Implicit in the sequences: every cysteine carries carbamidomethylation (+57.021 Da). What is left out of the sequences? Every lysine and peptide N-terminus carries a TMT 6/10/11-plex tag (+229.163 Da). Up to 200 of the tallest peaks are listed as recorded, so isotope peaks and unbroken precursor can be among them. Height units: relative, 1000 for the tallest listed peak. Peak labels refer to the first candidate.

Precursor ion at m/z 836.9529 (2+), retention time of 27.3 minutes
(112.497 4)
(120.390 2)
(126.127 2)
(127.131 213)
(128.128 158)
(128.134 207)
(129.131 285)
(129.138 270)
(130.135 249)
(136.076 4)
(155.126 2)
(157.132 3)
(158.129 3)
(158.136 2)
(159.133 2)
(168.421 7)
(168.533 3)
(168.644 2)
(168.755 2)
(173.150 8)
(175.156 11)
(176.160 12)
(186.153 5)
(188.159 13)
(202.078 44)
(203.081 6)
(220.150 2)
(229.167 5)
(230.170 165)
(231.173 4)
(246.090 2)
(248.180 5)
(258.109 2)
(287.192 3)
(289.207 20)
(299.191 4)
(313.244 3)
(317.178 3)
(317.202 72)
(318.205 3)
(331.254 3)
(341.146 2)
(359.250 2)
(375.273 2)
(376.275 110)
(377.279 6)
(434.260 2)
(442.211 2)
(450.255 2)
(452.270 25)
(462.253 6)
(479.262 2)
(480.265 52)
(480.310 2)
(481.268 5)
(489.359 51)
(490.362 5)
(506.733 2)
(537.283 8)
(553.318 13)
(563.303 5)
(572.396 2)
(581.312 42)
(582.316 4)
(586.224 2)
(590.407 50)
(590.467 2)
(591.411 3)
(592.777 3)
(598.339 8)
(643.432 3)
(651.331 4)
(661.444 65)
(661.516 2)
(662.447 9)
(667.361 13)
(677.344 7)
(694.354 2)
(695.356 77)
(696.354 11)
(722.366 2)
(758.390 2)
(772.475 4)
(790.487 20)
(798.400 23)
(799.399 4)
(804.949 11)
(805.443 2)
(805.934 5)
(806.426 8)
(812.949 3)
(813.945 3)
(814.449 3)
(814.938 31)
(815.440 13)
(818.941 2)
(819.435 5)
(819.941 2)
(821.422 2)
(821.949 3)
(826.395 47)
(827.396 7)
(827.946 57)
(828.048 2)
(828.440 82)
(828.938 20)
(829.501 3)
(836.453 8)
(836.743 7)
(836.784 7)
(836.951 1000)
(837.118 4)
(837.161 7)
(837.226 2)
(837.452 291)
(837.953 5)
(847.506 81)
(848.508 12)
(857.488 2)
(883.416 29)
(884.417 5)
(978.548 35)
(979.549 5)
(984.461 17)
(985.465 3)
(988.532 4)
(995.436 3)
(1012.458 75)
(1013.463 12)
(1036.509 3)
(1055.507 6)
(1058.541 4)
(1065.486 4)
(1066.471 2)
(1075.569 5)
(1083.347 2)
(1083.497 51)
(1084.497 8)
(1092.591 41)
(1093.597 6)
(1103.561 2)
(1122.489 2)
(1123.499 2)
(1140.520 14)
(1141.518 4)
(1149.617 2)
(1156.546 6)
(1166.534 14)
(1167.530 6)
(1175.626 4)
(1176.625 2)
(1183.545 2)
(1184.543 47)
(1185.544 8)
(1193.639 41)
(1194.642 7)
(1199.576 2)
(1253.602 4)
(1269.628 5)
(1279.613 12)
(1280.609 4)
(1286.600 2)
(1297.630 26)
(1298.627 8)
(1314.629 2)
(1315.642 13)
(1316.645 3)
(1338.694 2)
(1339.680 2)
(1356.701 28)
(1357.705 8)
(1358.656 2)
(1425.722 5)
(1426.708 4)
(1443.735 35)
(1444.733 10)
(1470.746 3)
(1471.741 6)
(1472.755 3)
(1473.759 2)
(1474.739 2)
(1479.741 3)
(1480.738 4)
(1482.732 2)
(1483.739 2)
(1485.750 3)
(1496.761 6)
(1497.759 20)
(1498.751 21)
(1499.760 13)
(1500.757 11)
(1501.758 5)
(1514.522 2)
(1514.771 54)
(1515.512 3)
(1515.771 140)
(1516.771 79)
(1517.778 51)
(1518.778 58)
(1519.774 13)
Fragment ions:
| m/z | ion |
|---|---|
| 376.275 | y1 |
| 489.359 | y2 |
| 590.407 | y3 |
| 661.444 | y4 |
| 790.487 | y5 |
| 847.506 | y6 |
| 978.548 | y7 |
| 1092.591 | y8 |
| 1193.639 | y9 |
| 1356.701 | y10 |
| 317.202 | b1 |
| 480.265 | b2 |
| 581.312 | b3 |
| 695.356 | b4 |
| 826.395 | b5 |
| 883.416 | b6 |
| 1012.458 | b7 |
| 1083.497 | b8 |
| 1184.543 | b9 |
| 1297.630 | b10 |
| 359.250 | y1-NH3 |
| 572.396 | y3-H2O |
| 643.432 | y4-H2O |
| 772.475 | y5-H2O |
| 829.501 | y6-H2O |
| 1075.569 | y8-NH3 |
| 1175.626 | y9-H2O |
| 1338.694 | y10-H2O |
| 1339.680 | y10-NH3 |
| 462.253 | b2-H2O |
| 563.303 | b3-H2O |
| 677.344 | b4-H2O |
| 995.436 | b7-NH3 |
| 1065.486 | b8-H2O |
| 1066.471 | b8-NH3 |
| 1166.534 | b9-H2O |
| 1279.613 | b10-H2O |
| 289.207 | a1 |
| 452.270 | a2 |
| 553.318 | a3 |
| 667.361 | a4 |
| 798.400 | a5 |
| 984.461 | a7 |
| 1055.507 | a8 |
| 1156.546 | a9 |
| 1269.628 | a10 |
| 827.946 | prec-H2O++ |
| 828.440 | prec-NH3++ |
| 836.951 | prec++ |
| 246.090 | int(NM) |
| 258.109 | int(GEA) |
| 136.076 | Imm-Y |
| 230.170 | whole tag |
| 126.127 | tag reporter |
| 127.131 | tag reporter |
| 128.128 | tag reporter |
| 128.134 | tag reporter |
| 129.131 | tag reporter |
| 129.138 | tag reporter |
| 130.135 | tag reporter |
| 231.173 | whole tag isotope |
| 318.205 | b1 isotope |
| 377.279 | y1 isotope |
| 481.268 | b2 isotope |
| 490.362 | y2 isotope |
| 582.316 | b3 isotope |
| 591.411 | y3 isotope |
| 662.447 | y4 isotope |
| 696.354 | b4 isotope |
| 799.399 | a5 isotope |
| 827.396 | b5 isotope |
| 828.938 | prec-NH3++ isotope |
| 848.508 | y6 isotope |
| 884.417 | b6 isotope |
| 979.549 | y7 isotope |
| 985.465 | a7 isotope |
| 1013.463 | b7 isotope |
| 1084.497 | b8 isotope |
| 1093.597 | y8 isotope |
| 1167.530 | b9-H2O isotope |
| 1176.625 | y9-H2O isotope |
| 1185.544 | b9 isotope |
| 1194.642 | y9 isotope |
| 1280.609 | b10-H2O isotope |
| 1298.627 | b10 isotope |
| 1357.705 | y10 isotope |
Proposed sequence: SYTNMGEATLK
Posterior probability: 0.99
Modified residues: only the fixed ones
Calculated monoisotopic mass: 1671.8908 Da
Intensity explained: 77%
Residues whose order the peaks leave open: none

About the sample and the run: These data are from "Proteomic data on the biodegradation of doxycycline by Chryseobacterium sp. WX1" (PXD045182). Sample from Chryseobacterium sp. P567. A doxycycline-degrading bacterium, Chryseobacterium sp. WX1, was studied to understand the molecular basis of doxycycline degradation. Cells were grown in triplicate in degradation medium with or without doxycycline (50 mg/L) for 24 h, and proteomes were compared by TMT-labelled quantitative proteomics, with the pooled TMT sample fractionated into 14 runs. Sample details: strain: WX1; material: cells; time: 24 h; medium: doxycycline degradation medium. Protease for the digest: trypsin. Mass spectrometer: Orbitrap Exploris 480. Fragmentation method: HCD.